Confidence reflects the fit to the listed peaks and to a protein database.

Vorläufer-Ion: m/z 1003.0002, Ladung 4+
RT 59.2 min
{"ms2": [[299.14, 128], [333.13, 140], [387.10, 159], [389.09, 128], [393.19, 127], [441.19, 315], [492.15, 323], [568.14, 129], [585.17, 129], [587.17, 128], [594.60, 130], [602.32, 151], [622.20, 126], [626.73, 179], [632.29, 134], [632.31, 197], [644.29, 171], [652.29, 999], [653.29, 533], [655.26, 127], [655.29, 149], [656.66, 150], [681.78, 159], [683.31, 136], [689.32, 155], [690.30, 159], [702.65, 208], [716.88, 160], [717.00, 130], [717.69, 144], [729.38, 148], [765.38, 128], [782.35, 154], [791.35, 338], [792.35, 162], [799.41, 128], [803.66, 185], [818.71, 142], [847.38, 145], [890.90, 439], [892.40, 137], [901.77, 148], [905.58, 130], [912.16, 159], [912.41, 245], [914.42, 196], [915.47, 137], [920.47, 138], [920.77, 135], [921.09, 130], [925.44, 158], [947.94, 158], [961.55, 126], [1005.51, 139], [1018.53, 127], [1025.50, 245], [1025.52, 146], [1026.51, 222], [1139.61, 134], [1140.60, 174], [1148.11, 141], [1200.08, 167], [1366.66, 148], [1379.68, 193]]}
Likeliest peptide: EM(ox)QSEAGAAGALHGALAAGAIATTFTASQGLLLM(ox)IPNMYK (85%); else other (15%)
Chemical formula: C174H282N46O56S3
Protein match: Pyruvate dehydrogenase [NADP(+)], mitochondrial (PNO, Q94IN5)
Neutral mass: 4007.972 Da
Stretches of unproven order: E1-S4, E5-A17, A18-A20, A22-G30, P36-N37, M38-K40
Assigned peaks: {"b3-18": 387.10, "y3": 441.19, "b4": 492.15, "y5": 652.29, "y5 M+1": 653.29, "y6": 765.38, "b17^2": 791.35, "b20^2": 890.90, "y7": 912.41, "b21^2": 947.94, "y8": 1025.50, "b30^2": 1379.68}

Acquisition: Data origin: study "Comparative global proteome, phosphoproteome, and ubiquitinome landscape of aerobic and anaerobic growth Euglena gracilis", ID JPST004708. The sample was obtained from Euglena gracilis. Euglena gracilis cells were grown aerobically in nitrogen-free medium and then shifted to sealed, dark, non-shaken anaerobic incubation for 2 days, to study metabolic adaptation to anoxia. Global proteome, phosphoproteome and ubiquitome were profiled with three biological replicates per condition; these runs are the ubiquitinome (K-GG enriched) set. Experimental condition: strain: NIES-48; material: cells; treatment: anaerobic (sealed, dark, no shaking, 2 days); medium: nitrogen-free modified Cramer-Myers medium pH 3.5; extract: K-epsilon-GG ubiquitin remnant peptide enrichment; method: timsTOF HT, 60 min gradient, DDA. Proteins were cut into peptides with trypsin. Fragment tolerance: 0.5 m/z.